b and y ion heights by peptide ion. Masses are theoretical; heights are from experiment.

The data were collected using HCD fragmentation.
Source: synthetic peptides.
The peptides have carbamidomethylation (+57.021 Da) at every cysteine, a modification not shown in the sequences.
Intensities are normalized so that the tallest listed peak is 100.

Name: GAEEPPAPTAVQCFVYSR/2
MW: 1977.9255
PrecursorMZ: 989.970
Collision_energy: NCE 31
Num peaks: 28
129.066 6 b2
175.119 2 y1
258.108 7 b3
262.151 3 y2
387.151 3 b4
425.214 5 y3
484.204 4 b5
524.283 2 y4
581.257 1 b6
652.294 9 b7
664.327 8 y11^2
671.351 1 y5
699.845 1 y12^2
748.372 4 y13^2
796.898 100 y14^2
831.382 3 y6
921.431 1 b10
959.440 5 y7
961.459 1 y17^2
1020.500 1 b11
1058.509 3 y8
1129.546 3 y9
1148.558 1 b12
1230.594 2 y10
1327.646 22 y11
1398.683 3 y12
1495.736 11 y13
1592.789 9 y14

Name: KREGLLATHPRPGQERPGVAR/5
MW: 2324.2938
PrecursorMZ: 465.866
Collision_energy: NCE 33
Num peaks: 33
175.119 16 y1
236.137 1 b4^2
246.156 1 y2
250.153 3 y5^2
285.203 1 b2
292.679 6 b5^2
328.204 3 y6^2
349.221 4 b6^2
356.197 1 y10^3
384.740 2 b7^2
392.725 1 y7^2
402.246 1 y4
408.230 4 y11^3
414.246 1 b3
420.583 1 b11^3
440.581 73 y12^3
471.267 3 b4
485.265 2 y9^2
486.268 35 y13^3
499.299 7 y5
503.793 2 b9^2
519.950 54 y14^3
533.791 10 y10^2
543.629 100 y15^3
581.324 32 y16^3
584.352 12 b5
619.018 1 y17^3
638.026 1 y18^3
655.400 3 y6
660.368 2 y12^2
697.436 2 b6
768.473 2 b7
869.520 1 b8

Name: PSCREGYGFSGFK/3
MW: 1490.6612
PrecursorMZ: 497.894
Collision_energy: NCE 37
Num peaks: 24
147.113 100 y1
185.092 10 b2
294.181 37 y2
344.148 4 b6^2
351.203 34 y3
425.679 3 b7^2
438.235 42 y4
454.190 8 b8^2
501.224 5 b4
527.724 2 b9^2
571.240 3 b10^2
574.280 2 y10^2
585.303 11 y5
599.751 4 b11^2
642.325 24 y6
654.296 22 y11^2
687.288 14 b6
697.812 100 y12^2
850.351 5 b7
862.409 10 y8
907.373 21 b8
991.452 4 y9
1054.441 5 b9
1198.495 13 b11

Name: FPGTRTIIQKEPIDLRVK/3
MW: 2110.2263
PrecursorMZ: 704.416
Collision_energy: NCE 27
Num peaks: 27
147.113 13 y1
387.219 3 b7^2
420.769 27 y7^2
443.761 3 b8^2
485.290 7 y8^2
507.790 7 b9^2
515.366 29 y4
549.338 6 y9^2
571.838 22 b10^2
613.367 4 y10^2
630.393 7 y5
636.359 100 b11^2
684.885 4 b12^2
741.427 3 b13^2
743.477 4 y6
773.430 5 b7
798.941 17 b14^2
840.530 92 y7
886.515 12 b8
934.060 7 y16^2
969.573 18 y8
982.586 7 y17^2
983.068 7 b17^2
1014.573 14 b9
1097.668 6 y9
1142.668 7 b10
1271.711 6 b11

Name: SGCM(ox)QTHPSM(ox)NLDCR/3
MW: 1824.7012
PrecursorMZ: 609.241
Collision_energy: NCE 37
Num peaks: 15
145.061 16 b2
175.119 7 y1
305.091 17 b3
335.150 100 y2
450.177 15 y3
504.716 23 y8^2
563.261 7 y4
573.245 9 y9^2
623.769 5 y10^2
677.304 17 y5
761.316 8 y12^2
824.339 7 y6
911.371 16 y7
1008.424 45 y8
1145.483 5 y9

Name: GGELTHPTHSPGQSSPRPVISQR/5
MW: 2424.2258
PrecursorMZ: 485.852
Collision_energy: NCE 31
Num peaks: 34
115.050 34 b2
175.119 13 y1
244.093 14 b3
303.178 3 y2
318.194 3 y8^3
357.177 3 b4
390.210 32 y3
458.225 10 b5
462.885 4 b14^3
465.725 4 b9^2
470.260 79 y13^3
476.788 91 y8^2
499.271 13 y14^3
503.294 5 y4
509.241 9 b10^2
520.304 24 y9^2
544.957 21 y15^3
557.767 3 b11^2
563.820 84 y10^2
576.280 4 b17^3
578.640 8 y16^3
586.278 9 b12^2
595.283 7 b6
610.990 66 y17^3
627.849 27 y11^2
641.654 7 b19^3
656.360 51 y12^2
656.677 13 y18^3
690.359 15 y19^3
699.415 11 y6
704.886 100 y13^2
748.402 26 y14^2
816.932 6 y15^2
915.982 13 y17^2

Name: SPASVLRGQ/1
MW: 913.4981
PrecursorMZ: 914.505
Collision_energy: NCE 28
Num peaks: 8
185.092 12 b2
256.129 25 b3
343.161 55 b4
442.230 39 b5
555.314 36 b6
572.352 18 y5
711.415 100 b7
768.436 40 b8

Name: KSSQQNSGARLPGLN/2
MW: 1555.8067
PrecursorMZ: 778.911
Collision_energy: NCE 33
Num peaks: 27
133.061 12 y1
216.134 38 b2
246.145 9 y2
303.166 20 y3
400.219 100 y4
431.225 7 b4
513.303 15 y5
522.763 28 b10^2
559.283 16 b5
579.305 19 b11^2
627.831 11 y12^2
656.342 27 b13^2
669.404 23 y6
673.326 10 b6
712.884 23 b14^2
740.441 13 y7
760.358 9 b7
797.463 43 y8
884.495 62 y9
888.417 8 b9
998.538 85 y10
1044.518 18 b10
1126.596 63 y11
1157.602 20 b11
1254.655 19 y12
1341.687 34 y13
1428.719 31 y14

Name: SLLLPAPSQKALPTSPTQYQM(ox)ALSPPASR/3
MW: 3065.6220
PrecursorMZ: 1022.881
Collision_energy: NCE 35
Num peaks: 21
175.119 9 y1
201.123 100 b2
262.151 4 y2
314.207 64 b3
333.188 2 y3
427.292 4 b4
430.241 9 y4
527.294 76 y5
614.326 40 y6
727.410 16 y7
798.447 18 y8
907.525 2 b9
945.482 5 y9
1061.581 2 b20^2
1073.541 5 y10
1106.657 3 b11
1219.741 4 b12
1236.604 5 y11
1465.710 1 y13
1562.763 2 y14
1847.896 3 y17